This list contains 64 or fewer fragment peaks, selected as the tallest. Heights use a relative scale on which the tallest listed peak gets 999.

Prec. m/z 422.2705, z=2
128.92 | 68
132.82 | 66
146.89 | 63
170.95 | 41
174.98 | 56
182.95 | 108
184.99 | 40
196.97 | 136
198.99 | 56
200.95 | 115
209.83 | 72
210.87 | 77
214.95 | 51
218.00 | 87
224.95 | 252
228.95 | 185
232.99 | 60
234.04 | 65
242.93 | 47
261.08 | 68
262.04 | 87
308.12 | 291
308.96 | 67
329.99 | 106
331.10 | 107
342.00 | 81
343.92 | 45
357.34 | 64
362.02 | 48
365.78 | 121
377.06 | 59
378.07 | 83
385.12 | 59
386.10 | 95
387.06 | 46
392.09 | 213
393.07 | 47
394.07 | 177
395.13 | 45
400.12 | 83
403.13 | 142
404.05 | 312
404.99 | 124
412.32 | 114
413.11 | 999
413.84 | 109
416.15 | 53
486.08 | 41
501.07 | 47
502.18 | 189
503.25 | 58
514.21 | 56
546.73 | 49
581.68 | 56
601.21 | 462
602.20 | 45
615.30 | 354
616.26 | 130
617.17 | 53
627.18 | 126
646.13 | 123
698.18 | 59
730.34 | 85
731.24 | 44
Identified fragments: y_1+ (146.89), y_3+ (403.13), y_4+ (502.18), y_5+ (615.30), y_5++ (308.12), y_6+ (730.34), y_6++ (365.78), b_2+ (228.95), b_3+ (342.00), y_3-H2O+ (385.12), y_3-NH3+ (386.10), b_2-H2O+ (210.87), a_2+ (200.95), precursor-H2O++ (413.11), y_4+ 13C (503.25), y_5+ 13C (616.26), y_6+ 13C (731.24)
ID: LDLVQKK
Confidence: 0.98
Modifications: none; Molecular formula: C38H70N10O11; Calculated monoisotopic mass: 842.5226 Da; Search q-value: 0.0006; Source protein: DNA polymerase III subunit epsilon (dnaQ, P03007); Residues: 229-235; Protein's organism: Escherichia coli; Precursor neutral mass: 842.526 Da

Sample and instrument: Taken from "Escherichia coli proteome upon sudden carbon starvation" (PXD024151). Organism(s): Escherichia coli. The study compares the proteome of Escherichia coli in exponential growth in LB with cells that were suddenly shifted to carbon-free M9 salts for 4 hours. Each condition has two biological replicates, analysed label-free. The sample: material: cells. Enzyme used for proteolysis: trypsin. MS instrument: LTQ Orbitrap Elite | fragmentation: CID. The fragment scans are low resolution (about ±0.5 m/z).